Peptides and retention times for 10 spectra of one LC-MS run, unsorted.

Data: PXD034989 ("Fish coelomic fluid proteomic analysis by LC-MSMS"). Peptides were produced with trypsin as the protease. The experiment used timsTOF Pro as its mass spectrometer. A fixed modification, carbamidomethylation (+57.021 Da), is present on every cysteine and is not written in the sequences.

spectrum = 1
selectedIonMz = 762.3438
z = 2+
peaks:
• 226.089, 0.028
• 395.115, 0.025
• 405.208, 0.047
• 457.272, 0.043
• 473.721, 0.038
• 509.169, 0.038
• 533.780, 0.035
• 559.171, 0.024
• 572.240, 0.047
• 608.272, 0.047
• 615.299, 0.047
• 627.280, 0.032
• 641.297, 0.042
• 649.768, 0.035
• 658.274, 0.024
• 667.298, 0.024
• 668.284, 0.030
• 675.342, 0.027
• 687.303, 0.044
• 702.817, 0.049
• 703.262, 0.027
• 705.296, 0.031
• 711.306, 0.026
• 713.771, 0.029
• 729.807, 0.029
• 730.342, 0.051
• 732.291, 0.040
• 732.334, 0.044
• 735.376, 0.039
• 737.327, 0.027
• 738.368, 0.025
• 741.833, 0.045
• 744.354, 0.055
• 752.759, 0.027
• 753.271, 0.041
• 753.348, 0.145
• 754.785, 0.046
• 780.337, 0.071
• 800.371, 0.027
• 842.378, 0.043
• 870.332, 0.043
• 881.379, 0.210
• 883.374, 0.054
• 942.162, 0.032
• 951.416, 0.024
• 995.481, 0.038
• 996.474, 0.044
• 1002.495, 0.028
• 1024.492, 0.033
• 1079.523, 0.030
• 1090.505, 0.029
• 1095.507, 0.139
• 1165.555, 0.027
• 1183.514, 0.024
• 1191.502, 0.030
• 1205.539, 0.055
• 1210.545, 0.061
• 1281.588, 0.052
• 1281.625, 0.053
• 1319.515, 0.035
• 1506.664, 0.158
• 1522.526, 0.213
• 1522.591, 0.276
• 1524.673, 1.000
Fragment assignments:
| m/z | ion |
|---|---|
| 405.208 | y(3) +TER |
| 780.337 | y(6) +NTC |
| 881.379 | y(7) +T |
| 1095.507 | y(9) +TL |
| 1210.545 | y(10) +D |
| 1281.588 | y(11) +A |
| 641.297 | y(11)++ |
| 744.354 | b(7) |
| 753.348 | prec-H2O++ |
Putative peptide: NQADTLTNTCTER, probability 0.99
Recorded at 13.7 min

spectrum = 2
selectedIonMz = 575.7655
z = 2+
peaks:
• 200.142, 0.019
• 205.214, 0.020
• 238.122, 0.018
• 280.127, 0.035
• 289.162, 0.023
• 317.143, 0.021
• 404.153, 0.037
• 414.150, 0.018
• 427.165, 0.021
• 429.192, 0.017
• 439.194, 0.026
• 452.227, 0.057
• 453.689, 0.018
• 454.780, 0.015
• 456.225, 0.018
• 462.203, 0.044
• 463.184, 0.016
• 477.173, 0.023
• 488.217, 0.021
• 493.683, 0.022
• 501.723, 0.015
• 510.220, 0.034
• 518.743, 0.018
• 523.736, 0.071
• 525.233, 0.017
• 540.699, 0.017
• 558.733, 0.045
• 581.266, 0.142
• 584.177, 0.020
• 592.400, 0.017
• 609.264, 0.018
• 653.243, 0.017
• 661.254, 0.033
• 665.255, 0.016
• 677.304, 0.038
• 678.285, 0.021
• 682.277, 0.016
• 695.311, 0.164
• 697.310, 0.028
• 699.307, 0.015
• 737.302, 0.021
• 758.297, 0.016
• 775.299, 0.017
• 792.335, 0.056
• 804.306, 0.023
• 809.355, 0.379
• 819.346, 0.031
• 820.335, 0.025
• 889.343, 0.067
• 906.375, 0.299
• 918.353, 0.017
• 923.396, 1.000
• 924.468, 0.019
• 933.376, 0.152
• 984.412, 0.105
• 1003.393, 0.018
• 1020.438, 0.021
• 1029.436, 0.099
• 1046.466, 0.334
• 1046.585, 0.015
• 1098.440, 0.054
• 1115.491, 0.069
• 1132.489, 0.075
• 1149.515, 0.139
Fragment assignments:
| m/z | ion |
|---|---|
| 289.162 | y(2) +NR |
| 452.227 | y(3) +Y |
| 581.266 | y(4) +E |
| 695.311 | y(5) +N |
| 809.355 | y(6) +N |
| 923.396 | y(7) +N |
| 462.203 | y(7)++ |
| 518.743 | y(8)++ +I |
| 456.225 | b(4) |
| 699.307 | b(6) +NE |
| 677.304 | y(5)-H2O |
| 678.285 | y(5)-NH3 |
| 792.335 | y(6)-NH3 |
| 906.375 | y(7)-NH3 |
| 453.689 | y(7)-NH3++ |
| 439.194 | b(4)-NH3 |
| 682.277 | b(6)-NH3 |
| 200.142 | a(2) |
Putative peptide: NINNNEYNR, probability 0.99
Recorded at 7.7 min

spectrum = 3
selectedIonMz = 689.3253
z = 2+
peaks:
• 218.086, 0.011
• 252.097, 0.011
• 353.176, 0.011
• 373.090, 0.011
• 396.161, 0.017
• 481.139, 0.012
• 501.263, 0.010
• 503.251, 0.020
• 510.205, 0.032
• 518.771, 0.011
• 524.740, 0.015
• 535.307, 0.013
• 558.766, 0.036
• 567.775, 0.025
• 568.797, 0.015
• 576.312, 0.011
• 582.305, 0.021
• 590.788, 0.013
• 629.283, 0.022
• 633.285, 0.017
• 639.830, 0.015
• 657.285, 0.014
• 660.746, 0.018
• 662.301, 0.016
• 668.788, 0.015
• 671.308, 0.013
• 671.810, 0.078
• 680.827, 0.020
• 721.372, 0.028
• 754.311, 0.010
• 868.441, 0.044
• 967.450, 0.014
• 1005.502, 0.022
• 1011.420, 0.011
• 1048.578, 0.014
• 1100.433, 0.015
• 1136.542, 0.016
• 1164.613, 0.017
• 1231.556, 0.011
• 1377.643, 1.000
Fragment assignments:
| m/z | ion |
|---|---|
| 535.307 | y(5) |
| 721.372 | y(7) +GE |
| 868.441 | y(8) +F |
| 1005.502 | y(9) +H |
| 503.251 | y(9)++ |
| 567.775 | y(10)++ +E |
| 510.205 | b(4) |
| 657.285 | b(5) +F |
| 1231.556 | b(11) |
| 558.766 | y(10)-H2O++ |
| 1100.433 | b(10)-H2O |
| 629.283 | a(5) |
| 1377.643 | prec |
Putative peptide: GWEHFGETSSLK, probability 0.99
Recorded at 23.1 min

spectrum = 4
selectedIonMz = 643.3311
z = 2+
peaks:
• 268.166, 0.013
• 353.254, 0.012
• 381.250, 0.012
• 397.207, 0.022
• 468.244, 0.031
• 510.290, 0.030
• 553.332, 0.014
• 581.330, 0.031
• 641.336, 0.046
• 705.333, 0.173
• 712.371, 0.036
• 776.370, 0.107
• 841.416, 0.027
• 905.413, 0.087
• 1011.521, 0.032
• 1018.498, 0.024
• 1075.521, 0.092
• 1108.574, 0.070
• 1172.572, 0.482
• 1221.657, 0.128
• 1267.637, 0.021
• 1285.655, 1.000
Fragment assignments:
| m/z | ion |
|---|---|
| 705.333 | y(6) |
| 776.370 | y(7) +A |
| 905.413 | y(8) +E |
| 1018.498 | y(9) +L |
| 1075.521 | y(10) +G |
| 1172.572 | y(11) +P |
| 268.166 | b(3) +IPG |
| 381.250 | b(4) +L |
| 510.290 | b(5) +E |
| 581.330 | b(6) +A |
| 641.336 | y(6)-CH4SO |
| 712.371 | y(7)-CH4SO |
| 841.416 | y(8)-CH4SO |
| 1011.521 | y(10)-CH4SO |
| 1108.574 | y(11)-CH4SO |
| 353.254 | a(4) |
| 553.332 | a(6) |
| 1285.655 | prec |
| 397.207 | internal-PGLE |
| 468.244 | internal-PGLEA |
Putative peptide: IPGLEAPM(+15.99)SQAR, probability 0.99
Recorded at 22.2 min

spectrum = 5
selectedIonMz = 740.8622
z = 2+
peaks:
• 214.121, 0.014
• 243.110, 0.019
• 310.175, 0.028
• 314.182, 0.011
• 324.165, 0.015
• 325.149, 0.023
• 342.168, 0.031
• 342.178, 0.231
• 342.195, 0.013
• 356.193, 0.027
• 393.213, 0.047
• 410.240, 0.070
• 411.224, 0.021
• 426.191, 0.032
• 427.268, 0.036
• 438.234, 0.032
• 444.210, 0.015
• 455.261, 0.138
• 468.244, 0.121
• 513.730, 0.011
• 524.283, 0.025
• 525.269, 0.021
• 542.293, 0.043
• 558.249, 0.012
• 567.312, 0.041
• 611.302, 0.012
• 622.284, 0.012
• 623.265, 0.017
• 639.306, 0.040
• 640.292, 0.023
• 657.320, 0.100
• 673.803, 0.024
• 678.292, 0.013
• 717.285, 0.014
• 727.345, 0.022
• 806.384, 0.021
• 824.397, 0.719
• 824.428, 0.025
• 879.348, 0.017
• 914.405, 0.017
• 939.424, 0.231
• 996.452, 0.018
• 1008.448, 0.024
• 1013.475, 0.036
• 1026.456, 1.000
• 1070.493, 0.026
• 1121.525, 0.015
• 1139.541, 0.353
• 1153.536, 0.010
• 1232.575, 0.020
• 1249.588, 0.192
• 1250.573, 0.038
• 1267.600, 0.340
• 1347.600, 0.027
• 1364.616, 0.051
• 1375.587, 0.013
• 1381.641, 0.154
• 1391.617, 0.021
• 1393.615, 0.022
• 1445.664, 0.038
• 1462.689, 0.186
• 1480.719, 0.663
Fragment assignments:
| m/z | ion |
|---|---|
| 310.175 | y(2) +YK |
| 411.224 | y(3) +T |
| 468.244 | y(4) +G |
| 567.312 | y(5) +V |
| 727.345 | y(6) +C |
| 824.397 | y(7) +P |
| 939.424 | y(8) +D |
| 1026.456 | y(9) +S |
| 513.730 | y(9)++ |
| 1139.541 | y(10) +I |
| 1267.600 | y(11) +Q |
| 1381.641 | y(12) +N |
| 214.121 | b(2) +VN |
| 342.178 | b(3) +Q |
| 455.261 | b(4) +I |
| 542.293 | b(5) +S |
| 657.320 | b(6) +D |
| 914.405 | b(8) +PC |
| 1013.475 | b(9) +V |
| 1070.493 | b(10) +G |
| 393.213 | y(3)-H2O |
| 806.384 | y(7)-H2O |
| 1008.448 | y(9)-H2O |
| 1121.525 | y(10)-H2O |
| 1249.588 | y(11)-H2O |
| 1250.573 | y(11)-NH3 |
| 1364.616 | y(12)-NH3 |
| 324.165 | b(3)-H2O |
| 325.149 | b(3)-NH3 |
| 438.234 | b(4)-NH3 |
| 524.283 | b(5)-H2O |
| 525.269 | b(5)-NH3 |
| 639.306 | b(6)-H2O |
| 640.292 | b(6)-NH3 |
| 996.452 | b(9)-NH3 |
| 1153.536 | b(11)-H2O |
| 314.182 | a(3) |
| 427.268 | a(4) |
| 1480.719 | prec |
| 243.110 | internal-NQ |
| 356.193 | internal-NQI |
| 444.210 | internal-QISD |
| 678.292 | internal-PCVGTY |
Putative peptide: VNQISDPCVGTYK, probability 0.99
Recorded at 21.0 min

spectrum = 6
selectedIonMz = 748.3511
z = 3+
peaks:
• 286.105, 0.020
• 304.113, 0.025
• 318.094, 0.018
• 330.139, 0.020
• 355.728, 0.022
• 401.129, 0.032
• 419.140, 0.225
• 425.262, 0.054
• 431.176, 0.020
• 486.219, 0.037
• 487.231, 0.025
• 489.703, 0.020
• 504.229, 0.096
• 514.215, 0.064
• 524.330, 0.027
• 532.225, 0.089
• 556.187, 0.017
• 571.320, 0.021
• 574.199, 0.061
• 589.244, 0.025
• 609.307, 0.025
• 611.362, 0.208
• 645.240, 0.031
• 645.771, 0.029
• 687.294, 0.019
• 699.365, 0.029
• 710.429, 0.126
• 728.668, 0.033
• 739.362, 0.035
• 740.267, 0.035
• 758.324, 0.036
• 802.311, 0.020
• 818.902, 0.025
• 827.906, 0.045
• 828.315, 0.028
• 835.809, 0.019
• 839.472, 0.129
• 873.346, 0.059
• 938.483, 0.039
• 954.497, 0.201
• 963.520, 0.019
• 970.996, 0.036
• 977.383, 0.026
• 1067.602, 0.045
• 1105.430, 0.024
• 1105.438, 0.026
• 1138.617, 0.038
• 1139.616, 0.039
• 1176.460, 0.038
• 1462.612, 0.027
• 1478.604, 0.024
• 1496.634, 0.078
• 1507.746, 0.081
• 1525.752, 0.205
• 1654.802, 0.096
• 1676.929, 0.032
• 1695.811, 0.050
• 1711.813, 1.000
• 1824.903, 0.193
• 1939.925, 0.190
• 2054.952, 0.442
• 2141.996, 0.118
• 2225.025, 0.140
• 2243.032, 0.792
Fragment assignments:
| m/z | ion |
|---|---|
| 425.262 | y(3) +HLR |
| 524.330 | y(4) +V |
| 611.362 | y(5) +S |
| 710.429 | y(6) +V |
| 839.472 | y(7) +E |
| 954.497 | y(8) +D |
| 1067.602 | y(9) +I |
| 1138.617 | y(10) +A |
| 1525.752 | y(13) +EEE |
| 1654.802 | y(14) +E |
| 827.906 | y(14)++ |
| 1711.813 | y(15) +G |
| 1824.903 | y(16) +I |
| 1939.925 | y(17) +D |
| 2054.952 | y(18) +D |
| 2141.996 | y(19) +S |
| 304.113 | b(3) +TSD |
| 419.140 | b(4) +D |
| 532.225 | b(5) +I |
| 589.244 | b(6) +G |
| 1105.430 | b(10) |
| 1176.460 | b(11) +A |
| 1507.746 | y(13)-H2O |
| 818.902 | y(14)-H2O++ |
| 286.105 | b(3)-H2O |
| 401.129 | b(4)-H2O |
| 514.215 | b(5)-H2O |
| 504.229 | a(5) |
| 2243.032 | prec |
| 318.094 | internal-SDD |
| 431.176 | internal-SDDI |
| 1139.616 | y(10) isotope |
Putative peptide: TSDDIGEEEEAIDEVSVHLR, probability 0.99
Recorded at 32.4 min

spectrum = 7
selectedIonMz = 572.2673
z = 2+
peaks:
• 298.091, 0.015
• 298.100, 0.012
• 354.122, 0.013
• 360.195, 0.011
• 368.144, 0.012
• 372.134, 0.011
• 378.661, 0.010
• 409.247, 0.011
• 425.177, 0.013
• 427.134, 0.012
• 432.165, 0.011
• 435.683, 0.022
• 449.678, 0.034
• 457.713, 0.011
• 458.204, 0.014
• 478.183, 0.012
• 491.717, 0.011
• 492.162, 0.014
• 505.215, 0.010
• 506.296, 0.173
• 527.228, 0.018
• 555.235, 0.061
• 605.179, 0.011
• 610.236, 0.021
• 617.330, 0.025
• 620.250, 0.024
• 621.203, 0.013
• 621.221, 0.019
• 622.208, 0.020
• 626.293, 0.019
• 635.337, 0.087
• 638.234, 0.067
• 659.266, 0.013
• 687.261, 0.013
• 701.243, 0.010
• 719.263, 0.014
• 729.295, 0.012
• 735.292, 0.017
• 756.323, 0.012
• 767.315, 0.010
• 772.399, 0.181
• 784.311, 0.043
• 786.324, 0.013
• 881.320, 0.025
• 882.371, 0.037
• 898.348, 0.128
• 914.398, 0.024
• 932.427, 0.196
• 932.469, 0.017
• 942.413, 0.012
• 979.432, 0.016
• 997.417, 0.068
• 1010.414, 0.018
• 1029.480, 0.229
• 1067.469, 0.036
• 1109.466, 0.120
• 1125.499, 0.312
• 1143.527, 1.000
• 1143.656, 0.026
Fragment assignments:
| m/z | ion |
|---|---|
| 409.247 | y(3) +YVK |
| 506.296 | y(4) +P |
| 635.337 | y(5) +E |
| 772.399 | y(6) +H |
| 932.427 | y(7) +C |
| 1029.480 | y(8) +P |
| 372.134 | b(3) +NPC |
| 638.234 | b(5) +HE |
| 735.292 | b(6) +P |
| 368.144 | b(6)++ |
| 898.348 | b(7) +Y |
| 449.678 | b(7)++ |
| 997.417 | b(8) +V |
| 617.330 | y(5)-H2O |
| 457.713 | y(7)-H2O++ |
| 458.204 | y(7)-NH3++ |
| 354.122 | b(3)-H2O |
| 492.162 | b(4)-NH3 |
| 621.203 | b(5)-NH3 |
| 881.320 | b(7)-NH3 |
| 610.236 | a(5) |
| 1143.527 | prec |
| 784.311 | internal-PCHEPY |
Putative peptide: NPCHEPYVK, probability 0.99
Recorded at 8.0 min

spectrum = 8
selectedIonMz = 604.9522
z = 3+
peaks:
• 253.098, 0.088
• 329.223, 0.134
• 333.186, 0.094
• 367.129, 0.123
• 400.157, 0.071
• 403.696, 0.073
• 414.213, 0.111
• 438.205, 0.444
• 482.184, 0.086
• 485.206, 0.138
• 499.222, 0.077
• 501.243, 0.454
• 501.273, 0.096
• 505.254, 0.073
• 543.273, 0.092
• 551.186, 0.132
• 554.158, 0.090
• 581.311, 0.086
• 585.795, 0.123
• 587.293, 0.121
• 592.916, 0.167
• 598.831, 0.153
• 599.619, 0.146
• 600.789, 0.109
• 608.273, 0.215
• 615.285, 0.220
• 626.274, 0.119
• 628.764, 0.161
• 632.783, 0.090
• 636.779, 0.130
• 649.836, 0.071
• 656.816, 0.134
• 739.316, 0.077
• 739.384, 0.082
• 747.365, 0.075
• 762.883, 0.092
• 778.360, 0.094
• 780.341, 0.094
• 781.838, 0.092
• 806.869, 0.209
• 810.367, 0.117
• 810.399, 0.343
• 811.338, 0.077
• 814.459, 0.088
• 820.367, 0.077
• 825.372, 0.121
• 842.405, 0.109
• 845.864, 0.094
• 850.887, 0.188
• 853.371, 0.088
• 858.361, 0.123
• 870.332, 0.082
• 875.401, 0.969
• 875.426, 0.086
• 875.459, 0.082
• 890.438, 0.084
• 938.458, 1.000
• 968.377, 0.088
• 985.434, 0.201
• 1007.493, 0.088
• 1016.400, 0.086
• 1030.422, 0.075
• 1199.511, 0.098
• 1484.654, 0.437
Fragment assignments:
| m/z | ion |
|---|---|
| 501.243 | y(4) |
| 615.285 | y(5) +N |
| 778.360 | y(6) +Y |
| 875.401 | y(7) +P |
| 438.205 | y(7)++ |
| 608.273 | y(10)++ +PDQ |
| 636.779 | y(11)++ +G |
| 1484.654 | y(13) +PD |
| 806.869 | y(14)++ +K |
| 329.223 | b(3) +ISK |
| 810.399 | b(8) |
| 938.458 | b(9) +Q |
| 656.816 | b(12)++ +PYN |
| 858.361 | y(7)-NH3 |
| 985.434 | y(8)-H2O |
Putative peptide: ISKPDGPDQPYNPNDR, probability 0.99
Recorded at 15.1 min

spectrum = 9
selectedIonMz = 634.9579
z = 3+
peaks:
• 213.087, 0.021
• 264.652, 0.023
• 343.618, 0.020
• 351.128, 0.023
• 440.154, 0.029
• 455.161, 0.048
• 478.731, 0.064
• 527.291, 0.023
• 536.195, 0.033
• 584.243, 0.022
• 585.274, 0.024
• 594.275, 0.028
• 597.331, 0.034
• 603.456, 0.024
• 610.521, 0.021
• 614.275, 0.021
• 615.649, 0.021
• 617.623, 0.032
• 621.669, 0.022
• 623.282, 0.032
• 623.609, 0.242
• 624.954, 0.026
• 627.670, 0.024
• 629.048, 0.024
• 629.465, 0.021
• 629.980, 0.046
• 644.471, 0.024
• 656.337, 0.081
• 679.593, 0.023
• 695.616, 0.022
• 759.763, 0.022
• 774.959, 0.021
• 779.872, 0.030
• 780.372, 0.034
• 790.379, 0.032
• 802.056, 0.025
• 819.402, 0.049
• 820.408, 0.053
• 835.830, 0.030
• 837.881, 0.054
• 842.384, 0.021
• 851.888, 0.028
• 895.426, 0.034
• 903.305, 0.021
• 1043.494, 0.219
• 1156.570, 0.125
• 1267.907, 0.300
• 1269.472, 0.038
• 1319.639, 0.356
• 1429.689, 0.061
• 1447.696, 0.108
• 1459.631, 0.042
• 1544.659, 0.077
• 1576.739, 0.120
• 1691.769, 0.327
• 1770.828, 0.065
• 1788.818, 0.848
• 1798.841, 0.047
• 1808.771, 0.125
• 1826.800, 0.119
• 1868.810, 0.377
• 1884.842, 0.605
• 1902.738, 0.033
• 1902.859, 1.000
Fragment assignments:
| m/z | ion |
|---|---|
| 527.291 | y(5) |
| 656.337 | y(6) +E |
| 819.402 | y(7) +Y |
| 478.731 | y(8)++ +H |
| 1043.494 | y(9) +S |
| 1156.570 | y(10) +I |
| 1319.639 | y(11) +Y |
| 1447.696 | y(12) +Q |
| 1576.739 | y(13) +E |
| 1691.769 | y(14) +D |
| 1788.818 | y(15) +P |
| 1429.689 | y(12)-H2O |
| 779.872 | y(13)-H2O++ |
| 837.881 | y(14)-NH3++ |
| 1544.659 | b(13)-H2O |
| 1902.859 | prec |
| 213.087 | internal-PD |
| 536.195 | internal-DEQY |
| 780.372 | y(13)-H2O++ isotope |
Putative peptide: NPDEQYISHYEVSHGK, probability 0.99
Recorded at 20.8 min

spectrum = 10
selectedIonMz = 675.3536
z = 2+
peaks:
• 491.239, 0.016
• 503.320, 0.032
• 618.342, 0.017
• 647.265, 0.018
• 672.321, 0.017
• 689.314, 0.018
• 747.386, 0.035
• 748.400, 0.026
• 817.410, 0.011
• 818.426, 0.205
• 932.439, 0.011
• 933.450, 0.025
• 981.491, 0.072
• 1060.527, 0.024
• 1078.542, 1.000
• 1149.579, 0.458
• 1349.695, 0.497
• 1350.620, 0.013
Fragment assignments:
| m/z | ion |
|---|---|
| 503.320 | y(4) |
| 618.342 | y(5) +D |
| 747.386 | y(6) +E |
| 818.426 | y(7) +A |
| 981.491 | y(8) +Y |
| 1078.542 | y(9) +P |
| 1149.579 | y(10) +A |
| 1060.527 | y(9)-H2O |
| 1349.695 | prec |
| 689.314 | internal-PYAEDL |
Putative peptide: SLAPYAEDLKDK, probability 0.99
Recorded at 21.0 min